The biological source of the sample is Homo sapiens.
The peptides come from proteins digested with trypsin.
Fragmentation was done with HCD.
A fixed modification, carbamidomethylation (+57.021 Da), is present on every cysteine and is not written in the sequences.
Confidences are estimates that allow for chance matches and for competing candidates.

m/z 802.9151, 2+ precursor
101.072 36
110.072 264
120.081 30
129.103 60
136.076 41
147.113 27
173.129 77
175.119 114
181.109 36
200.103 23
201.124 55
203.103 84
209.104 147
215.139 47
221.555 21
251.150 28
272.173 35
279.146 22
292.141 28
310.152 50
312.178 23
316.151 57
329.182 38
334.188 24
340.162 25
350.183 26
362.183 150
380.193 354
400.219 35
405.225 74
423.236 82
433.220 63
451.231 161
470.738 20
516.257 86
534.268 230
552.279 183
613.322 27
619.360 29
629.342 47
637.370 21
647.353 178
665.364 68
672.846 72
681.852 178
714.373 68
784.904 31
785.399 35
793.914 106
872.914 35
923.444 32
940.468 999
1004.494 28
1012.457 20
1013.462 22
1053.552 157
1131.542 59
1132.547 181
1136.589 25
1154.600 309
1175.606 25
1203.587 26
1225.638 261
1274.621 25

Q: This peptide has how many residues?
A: It contains 14 residues.

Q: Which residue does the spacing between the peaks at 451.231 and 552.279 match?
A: Gap of 101.048 observed, consistent with residue mass 101.048 for threonine (T).

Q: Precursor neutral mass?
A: It comes to 1603.816 Da, via (m/z − 1.00728) × 2.

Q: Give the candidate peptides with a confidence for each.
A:
1. EIHATIPETGLMHR 99%

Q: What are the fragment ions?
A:
y8	940.468
b3	380.193
y10	1154.600
H immonium	110.072
y11	1225.638
b5-H2O	534.268
b5	552.279
y12++	681.852
b6-H2O	647.353
b4	451.231
y9	1053.552
b3-H2O	362.183
int. HA	209.104
y1	175.119
precursor-H2O++	793.914
b10-H2O++	516.257
a4	423.236
y12-H2O++	672.846
b6	665.364
y6	714.373
b4-H2O	433.220
int. HAT	310.152
a2	215.139
int. HA-CO	181.109
y8-NH3	923.444
int. HAT-H2O	292.141
int. IH	251.150
y5	613.322
y10-H2O	1136.589
y2	312.178
a6	637.370
y8++	470.738

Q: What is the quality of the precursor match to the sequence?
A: The m/z should be 802.9143 in theory, so the error is +1.0 ppm.

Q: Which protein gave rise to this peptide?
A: Nuclear exosome regulator NRDE2 (NRDE2, Q9H7Z3), residues 1058 to 1071.

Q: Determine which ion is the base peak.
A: The peak at m/z 940.468 is the ion y8, which here means the last 8 residues (PETGLMHR), charge 1+.

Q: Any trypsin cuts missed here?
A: Missed sites: 0.